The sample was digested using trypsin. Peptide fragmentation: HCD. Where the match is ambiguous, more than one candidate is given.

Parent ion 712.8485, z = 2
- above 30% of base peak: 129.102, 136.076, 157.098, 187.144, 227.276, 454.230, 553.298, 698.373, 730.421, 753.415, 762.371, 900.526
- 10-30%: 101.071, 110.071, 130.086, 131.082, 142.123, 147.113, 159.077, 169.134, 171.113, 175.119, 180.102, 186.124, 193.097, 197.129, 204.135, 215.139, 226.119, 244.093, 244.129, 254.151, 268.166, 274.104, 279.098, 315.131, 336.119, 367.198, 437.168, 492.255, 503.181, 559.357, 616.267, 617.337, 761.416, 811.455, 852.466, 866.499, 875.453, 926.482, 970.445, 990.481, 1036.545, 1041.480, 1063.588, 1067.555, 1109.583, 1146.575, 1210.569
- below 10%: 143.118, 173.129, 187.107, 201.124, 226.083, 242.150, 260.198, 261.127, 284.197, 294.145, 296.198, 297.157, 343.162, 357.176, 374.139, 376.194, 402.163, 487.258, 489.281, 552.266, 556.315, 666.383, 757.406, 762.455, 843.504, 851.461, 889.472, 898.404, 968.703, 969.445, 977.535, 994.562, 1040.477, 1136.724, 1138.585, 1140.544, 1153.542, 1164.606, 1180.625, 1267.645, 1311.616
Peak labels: 129.10 y1-18; 130.09 y1-17; 136.08 imm Y; 147.11 y1; 187.14 a2; 197.13 b2-18; 215.14 b2; 254.15 b3-18; 260.20 y2; 336.12 GYD internal; 374.14 PM[Oxidation]E internal; 437.17 TGYD internal; 503.18 PM[Oxidation]EE internal; 616.27 PM[Oxidation]EEL internal; 698.37 y6-64; 762.37 y6; 811.46 y7-64; 875.45 y7; 926.48 y8-64; 990.48 y8; 1146.58 y10-64; 1153.54 y9; 1210.57 y10; 1311.62 y11
What it could be:
  LTGYDLPM[Oxidation]EELK 90%
Modified residues: oxidation on M8; Precursor error: -5.6 ppm; Matched intensity: 37%; Cleavage: one end was not made by the enzyme